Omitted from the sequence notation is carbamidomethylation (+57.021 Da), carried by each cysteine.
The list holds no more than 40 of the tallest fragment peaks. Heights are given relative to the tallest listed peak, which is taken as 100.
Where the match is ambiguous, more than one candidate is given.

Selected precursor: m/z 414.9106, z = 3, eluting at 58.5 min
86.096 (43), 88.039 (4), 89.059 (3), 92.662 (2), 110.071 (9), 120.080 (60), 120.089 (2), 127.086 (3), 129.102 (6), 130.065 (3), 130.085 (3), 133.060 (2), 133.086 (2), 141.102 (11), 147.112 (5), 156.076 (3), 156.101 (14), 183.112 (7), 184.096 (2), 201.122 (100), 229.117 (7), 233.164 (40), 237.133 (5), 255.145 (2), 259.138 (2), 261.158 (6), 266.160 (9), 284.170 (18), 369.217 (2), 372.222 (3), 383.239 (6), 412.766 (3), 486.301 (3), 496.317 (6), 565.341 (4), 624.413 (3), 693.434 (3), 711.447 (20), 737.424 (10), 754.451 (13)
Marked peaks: -
First choice: unknown
Observed mass: 1241.710 Da

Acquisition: The sample comes from Homo sapiens. Recorded for this sample: material: saliva. Peptides were generated by digestion with trypsin. The mass spectrometer used was Q Exactive, with HCD as the fragmentation method.